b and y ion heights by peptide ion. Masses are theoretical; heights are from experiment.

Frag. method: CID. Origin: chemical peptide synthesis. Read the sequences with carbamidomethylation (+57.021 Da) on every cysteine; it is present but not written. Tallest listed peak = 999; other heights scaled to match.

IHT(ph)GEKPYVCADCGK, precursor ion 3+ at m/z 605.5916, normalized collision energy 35
```text
535.226 999 (y(9)^2)
710.260 555 (y(6))
251.150 481 (b(2))
782.812 462 (y(13)^2)
692.305 425 (y(12)^2)
364.165 407 (y(3))
726.305 351 (b(12)^2)
1069.444 259 (y(9))
550.229 222 (y(5))
809.328 222 (y(7))
503.723 203 (b(8)^2)
553.258 203 (b(9)^2)
618.228 185 (b(5))
663.794 167 (y(11)^2)
633.273 130 (b(10)^2)
432.164 111 (b(3))
489.186 111 (b(4))
746.323 111 (b(6))
479.192 74 (y(4))
834.831 74 (b(14)^2)
972.391 74 (y(8))
355.633 55 (y(6)^2)
373.665 55 (b(6)^2)
486.699 55 (y(8)^2)
599.273 55 (y(10)^2)
851.342 55 (y(14)^2)
405.168 37 (y(7)^2)
668.791 37 (b(11)^2)
1006.439 37 (b(8))
1105.508 37 (b(9))
204.134 19 (y(2))
240.100 19 (y(4)^2)
309.618 19 (b(5)^2)
422.192 19 (b(7)^2)
806.320 19 (b(13)^2)
843.376 19 (b(7))
```

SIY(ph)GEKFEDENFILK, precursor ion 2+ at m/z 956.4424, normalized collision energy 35
```text
856.384 999 (y(13)^2)
1154.573 799 (y(9))
763.435 759 (y(6))
1149.450 729 (b(9))
878.462 509 (y(7))
1007.504 420 (y(8))
1282.668 380 (y(10))
770.306 330 (b(12)^2)
1034.423 310 (b(8))
1652.688 280 (b(13))
696.771 240 (b(11)^2)
630.217 220 (b(5))
634.392 220 (y(5))
1468.732 220 (y(12))
444.153 190 (b(3))
758.312 150 (b(6))
1278.493 150 (b(10))
1539.604 150 (b(12))
1765.772 150 (b(14))
905.380 140 (b(7))
1392.536 140 (b(11))
373.281 120 (y(3))
520.349 120 (y(4))
912.926 100 (y(14)^2)
734.870 90 (y(12)^2)
1411.710 80 (y(11))
501.174 70 (b(4))
826.848 70 (b(13)^2)
706.359 50 (y(11)^2)
883.390 40 (b(14)^2)
504.256 20 (y(8)^2)
517.715 20 (b(8)^2)
575.229 20 (b(9)^2)
1711.761 20 (y(13))
453.194 10 (b(7)^2)
639.750 10 (b(10)^2)
641.838 10 (y(10)^2)
```

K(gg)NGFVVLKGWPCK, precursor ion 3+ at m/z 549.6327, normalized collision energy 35
```text
647.297 999 (y(5))
645.855 899 (y(11)^2)
702.876 539 (y(12)^2)
404.196 490 (y(3))
759.415 430 (b(6))
872.499 330 (b(7))
775.392 290 (y(6))
444.742 230 (y(7)^2)
660.346 210 (b(5))
622.351 200 (b(10)^2)
388.200 190 (y(6)^2)
888.476 190 (y(7))
494.276 180 (y(8)^2)
617.344 180 (y(10)^2)
750.893 160 (b(12)^2)
590.276 110 (y(4))
529.311 100 (b(9)^2)
357.188 90 (b(2))
500.801 80 (b(8)^2)
543.810 70 (y(9)^2)
307.143 60 (y(2))
436.753 60 (b(7)^2)
561.278 60 (b(4))
987.544 60 (y(8))
414.210 40 (b(3))
670.877 40 (b(11)^2)
380.211 30 (b(6)^2)
324.152 20 (y(5)^2)
330.677 20 (b(5)^2)
1000.594 20 (b(8))
1086.613 10 (y(9))
1243.695 10 (b(10))
```

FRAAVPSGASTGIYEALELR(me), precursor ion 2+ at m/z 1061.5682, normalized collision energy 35
```text
1577.817 999 (y(15))
1820.918 749 (b(18))
1507.754 400 (b(15))
1578.791 390 (b(16))
615.382 230 (y(5))
1934.002 220 (b(19))
545.319 180 (b(5))
1215.648 160 (b(13))
1265.674 140 (y(11))
1818.960 140 (y(18))
1378.711 120 (b(14))
1393.732 120 (y(13))
789.899 100 (b(16)^2)
907.488 100 (y(7))
1691.875 100 (b(17))
1020.572 90 (y(8))
1077.594 90 (y(9))
446.251 70 (b(4))
857.463 70 (b(9))
1480.764 70 (y(14))
1045.542 60 (b(11))
1178.642 60 (y(10))
1676.885 60 (y(16))
1747.922 60 (y(17))
302.219 50 (y(2))
744.425 50 (y(6))
754.381 50 (b(15)^2)
786.426 50 (b(8))
789.412 50 (y(15)^2)
944.495 50 (b(10))
1102.564 50 (b(12))
1336.711 50 (y(12))
642.372 40 (b(6))
846.441 40 (b(17)^2)
910.963 40 (b(18)^2)
375.214 30 (b(3))
633.340 30 (y(11)^2)
729.404 30 (b(7))
838.946 30 (y(16)^2)
874.465 30 (y(17)^2)
988.034 30 (y(19)^2)
304.177 20 (b(2))
431.261 20 (y(3))
544.345 20 (y(4))
689.859 20 (b(14)^2)
967.505 20 (b(19)^2)
523.275 10 (b(11)^2)
668.859 10 (y(12)^2)
```

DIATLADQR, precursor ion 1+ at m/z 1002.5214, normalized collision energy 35
```text
887.495 999 (y(8))
303.178 420 (y(2))
401.203 50 (b(4))
774.410 50 (y(7))
585.324 40 (b(6))
703.373 30 (y(6))
418.204 20 (y(3))
602.326 20 (y(5))
489.242 10 (y(4))
514.287 10 (b(5))
```

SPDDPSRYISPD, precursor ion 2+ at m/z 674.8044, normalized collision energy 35
```text
1118.511 999 (b(10))
1031.479 769 (b(9))
231.098 390 (y(2))
934.463 350 (y(8))
318.130 320 (y(3))
415.146 230 (b(4))
559.759 140 (b(10)^2)
608.286 110 (b(11)^2)
755.332 70 (b(7))
516.243 60 (b(9)^2)
918.395 60 (b(8))
300.119 50 (b(3))
594.277 50 (y(5))
631.288 50 (y(11)^2)
599.231 40 (b(6))
1049.490 40 (y(9))
459.701 20 (b(8)^2)
467.735 20 (y(8)^2)
750.378 20 (y(6))
837.410 20 (y(7))
1164.517 20 (y(10))
431.214 10 (y(4))
```

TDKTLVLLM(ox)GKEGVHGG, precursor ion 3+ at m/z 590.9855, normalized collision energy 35
```text
713.890 999 (y(14)^2)
663.366 442 (y(13)^2)
557.290 423 (y(11)^2)
777.937 365 (y(15)^2)
500.748 346 (y(10)^2)
559.309 288 (b(5))
740.369 288 (y(8))
751.418 288 (b(14)^2)
555.252 269 (y(6))
771.461 269 (b(7))
606.824 230 (y(12)^2)
544.805 211 (b(10)^2)
658.377 211 (b(6))
444.206 173 (y(9)^2)
516.294 173 (b(9)^2)
887.404 154 (y(9))
446.225 135 (b(4))
270.120 115 (y(3))
426.210 96 (y(5))
884.545 96 (b(8))
345.177 77 (b(3))
673.373 77 (b(12)^2)
835.451 77 (y(16)^2)
1000.488 77 (y(10))
442.776 58 (b(8)^2)
683.347 58 (y(7))
217.082 38 (b(2))
342.177 38 (y(7)^2)
370.688 38 (y(8)^2)
386.234 38 (b(7)^2)
701.884 38 (b(13)^2)
819.948 38 (b(15)^2)
185.098 19 (y(4)^2)
369.188 19 (y(4))
608.852 19 (b(11)^2)
```

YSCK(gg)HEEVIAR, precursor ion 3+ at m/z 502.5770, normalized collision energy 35
```text
671.830 999 (y(10)^2)
628.314 789 (y(9)^2)
458.309 320 (y(4))
587.351 230 (y(5))
359.240 220 (y(3))
548.299 210 (y(8)^2)
716.394 170 (y(6))
427.230 160 (y(7)^2)
251.103 130 (b(2))
460.190 130 (b(6)^2)
574.245 130 (b(8)^2)
395.669 110 (b(5)^2)
246.156 100 (y(2))
524.711 80 (b(7)^2)
853.453 60 (y(7))
790.330 50 (b(5))
175.119 40 (y(1))
630.788 40 (b(9)^2)
653.271 40 (b(4))
666.306 20 (b(10)^2)
229.658 10 (y(4)^2)
411.133 10 (b(3))
```